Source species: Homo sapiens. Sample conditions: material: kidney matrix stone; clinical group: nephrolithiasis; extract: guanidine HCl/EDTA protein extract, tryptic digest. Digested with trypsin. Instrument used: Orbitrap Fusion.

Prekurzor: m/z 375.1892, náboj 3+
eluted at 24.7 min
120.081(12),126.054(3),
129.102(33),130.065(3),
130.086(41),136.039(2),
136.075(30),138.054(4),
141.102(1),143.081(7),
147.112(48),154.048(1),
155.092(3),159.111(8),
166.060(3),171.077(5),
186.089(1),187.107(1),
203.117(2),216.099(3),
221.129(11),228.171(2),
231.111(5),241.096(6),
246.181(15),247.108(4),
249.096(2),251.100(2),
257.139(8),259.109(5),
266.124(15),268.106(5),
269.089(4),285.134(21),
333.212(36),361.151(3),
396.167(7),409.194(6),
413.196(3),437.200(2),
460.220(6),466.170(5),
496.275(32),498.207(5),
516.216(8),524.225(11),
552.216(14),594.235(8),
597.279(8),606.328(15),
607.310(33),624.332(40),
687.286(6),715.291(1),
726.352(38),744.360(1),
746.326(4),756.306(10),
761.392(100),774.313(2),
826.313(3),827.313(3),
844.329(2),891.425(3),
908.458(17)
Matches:
- NTFHQYSVK (99%)
Formula: C51H74N14O15
Monoisotopic mass: 1122.5458 Da
Error: -0.0 ppm
Cleavages seen: 7 of 8
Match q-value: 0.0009
From protein: Protein S100-A9 (S100A9, P06702)
Taxon: Homo sapiens
Peptide ends: one end was not made by the enzyme
Assignments: 761.392 [y6] | 147.112 [y1] | 130.086 [y1-NH3] | 624.332 [y5] | 333.212 [y3] | 129.102 [y1-H2O] | 607.310 [y5-NH3] | 496.275 [y4] | 136.075 [imm(Y)] | 285.134 [int. FH] | 908.458 [y7] | 246.181 [y2] | 266.124 [int. HQ] | 606.328 [y5-H2O] | 120.081 [imm(F)] | 516.216 [int. HQYS] | 257.139 [int. FH-CO] | 159.111 [int. SV-CO] | 891.425 [y7-NH3] | 216.099 [b2] | 251.100 [int. YS] | 228.171 [y2-H2O] | 774.313 [b6-NH3] | 744.360 [y6-NH3] | 187.107 [int. SV]